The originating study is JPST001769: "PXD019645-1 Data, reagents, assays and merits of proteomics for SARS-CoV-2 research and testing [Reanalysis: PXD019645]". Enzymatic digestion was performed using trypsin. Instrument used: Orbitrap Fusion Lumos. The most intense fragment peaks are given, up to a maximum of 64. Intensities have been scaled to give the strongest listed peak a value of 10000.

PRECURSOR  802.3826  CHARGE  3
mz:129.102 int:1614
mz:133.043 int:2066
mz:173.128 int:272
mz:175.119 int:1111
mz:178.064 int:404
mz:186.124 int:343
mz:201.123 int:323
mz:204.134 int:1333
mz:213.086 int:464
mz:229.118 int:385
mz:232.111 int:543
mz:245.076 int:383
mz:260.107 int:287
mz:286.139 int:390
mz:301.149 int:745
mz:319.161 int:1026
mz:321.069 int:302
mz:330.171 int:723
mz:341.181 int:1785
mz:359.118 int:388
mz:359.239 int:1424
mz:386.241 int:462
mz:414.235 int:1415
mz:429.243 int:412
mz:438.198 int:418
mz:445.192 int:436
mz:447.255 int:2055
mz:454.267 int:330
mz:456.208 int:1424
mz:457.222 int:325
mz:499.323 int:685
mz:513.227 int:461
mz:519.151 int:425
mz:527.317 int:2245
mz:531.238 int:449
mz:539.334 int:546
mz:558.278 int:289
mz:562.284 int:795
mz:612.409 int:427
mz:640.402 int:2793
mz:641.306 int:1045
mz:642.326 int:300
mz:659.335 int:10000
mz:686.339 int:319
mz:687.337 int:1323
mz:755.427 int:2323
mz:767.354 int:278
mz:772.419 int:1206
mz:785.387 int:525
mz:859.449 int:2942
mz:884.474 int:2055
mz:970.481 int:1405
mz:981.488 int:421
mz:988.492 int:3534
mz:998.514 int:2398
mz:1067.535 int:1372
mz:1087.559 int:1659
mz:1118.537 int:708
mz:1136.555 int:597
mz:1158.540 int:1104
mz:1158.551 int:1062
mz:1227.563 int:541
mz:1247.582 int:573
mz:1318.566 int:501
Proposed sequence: KGDILLDENC[Carbamidomethyl]C[Carbamidomethyl]VESLPDKDGK [99%]
Modified residues: carbamidomethylation on C10 and carbamidomethylation on C11
Formula: C99H165N27O38S2
Precursor error: +0.4 ppm
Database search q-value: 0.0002
Marked peaks: y6 = 659.335 | y9 = 988.492 | y8 = 859.449 | b6 = 640.402 | b9 = 998.514 | b7 = 755.427 | b5 = 527.317 | imm(C(cam)) = 133.043 | y4 = 447.255 | b8 = 884.474 | int. PDK = 341.181 | y10 = 1087.559 | y1-18 = 129.102 | int. PDKD = 456.208 | b4 = 414.235 | y9-18 = 970.481 | y2 = 204.134 | y7 = 772.419 | b10 = 1158.551 | y3 = 319.161 | y5 = 562.284 | b3 = 301.149 | y6^2 = 330.171 | a5 = 499.323 | y11 = 1247.582 | int. C[Carbamidomethyl]V-28 = 232.111 | b11 = 1318.566 | int. PD = 213.086 | a4 = 386.241 | int. PDKDG = 513.227 | a6 = 612.409 | int. DENC[Carbamidomethyl] = 519.151 | b9-17 = 981.488 | y4-18 = 429.243 | int. GDI = 286.139 | int. DEN = 359.118 | int. DI = 229.118 | int. DE = 245.076 | b2 = 186.124 | int. LPDK = 454.267 | int. SL = 201.123 | int. C[Carbamidomethyl]C[Carbamidomethyl] = 321.069 | int. C[Carbamidomethyl]V = 260.107 | int. SL-28 = 173.128